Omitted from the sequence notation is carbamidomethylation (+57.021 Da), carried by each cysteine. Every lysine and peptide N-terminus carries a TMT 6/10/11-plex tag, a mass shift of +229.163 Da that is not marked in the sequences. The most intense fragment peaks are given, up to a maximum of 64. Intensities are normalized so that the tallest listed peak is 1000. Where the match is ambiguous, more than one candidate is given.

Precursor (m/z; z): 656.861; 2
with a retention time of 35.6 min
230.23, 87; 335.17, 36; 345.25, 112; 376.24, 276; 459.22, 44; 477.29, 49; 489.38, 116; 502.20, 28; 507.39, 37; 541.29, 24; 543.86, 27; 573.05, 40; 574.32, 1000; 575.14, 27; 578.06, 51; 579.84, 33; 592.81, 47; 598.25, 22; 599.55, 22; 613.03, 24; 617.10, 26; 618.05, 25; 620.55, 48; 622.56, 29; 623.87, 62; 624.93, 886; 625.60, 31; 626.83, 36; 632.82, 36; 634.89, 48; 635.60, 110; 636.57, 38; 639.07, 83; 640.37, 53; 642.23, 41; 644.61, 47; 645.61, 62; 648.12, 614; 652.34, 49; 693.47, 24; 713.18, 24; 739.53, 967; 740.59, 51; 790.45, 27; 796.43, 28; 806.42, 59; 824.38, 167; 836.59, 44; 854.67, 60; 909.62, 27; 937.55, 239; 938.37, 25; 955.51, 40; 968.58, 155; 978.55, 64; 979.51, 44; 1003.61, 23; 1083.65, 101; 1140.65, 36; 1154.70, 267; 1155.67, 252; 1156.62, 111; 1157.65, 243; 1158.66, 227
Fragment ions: y(1) = 376.24; y(2) = 489.38; y(3) = 652.34; y(4) = 739.53; y(5) = 854.67; y(6) = 968.58; b(1) = 345.25; b(2) = 459.22; b(3) = 574.32; b(5) = 824.38; b(6) = 937.55; y(5)-18 = 836.59; b(5)-18 = 806.42; a(5) = 796.43; parent-18^2 = 648.12; b(3) 13C = 575.14; y(4) 13C = 740.59; b(6) 13C = 938.37
Match: DNDSYIK
Confidence: 0.99
Modifications: only the fixed ones | Chemical formula: C52[13C]8H95N11[15N]2O19 | Protein: Ubiquitin carboxyl-terminal hydrolase 16 (USP16, Q9Y5T5) | Position in protein: 420-426 | Protein's organism: Homo sapiens | Precursor neutral mass: 1311.707 Da

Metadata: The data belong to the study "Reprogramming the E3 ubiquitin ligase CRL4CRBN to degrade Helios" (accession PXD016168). This sample is of Homo sapiens origin. The sample: run type: fraction series; strain: Jurkat; material: cells; health: T-cell acute lymphoblastic leukemia cell line; time: 4 hours; tmt channels: vehicle (DMSO) x3, ALV1 1 µM, ALV2 1 µM; fraction: 12. Digest: trypsin. The peptide ions were fragmented by CID; the mass spectrometer was Orbitrap Fusion Lumos. MS2 resolution: low (0.5 m/z tolerance).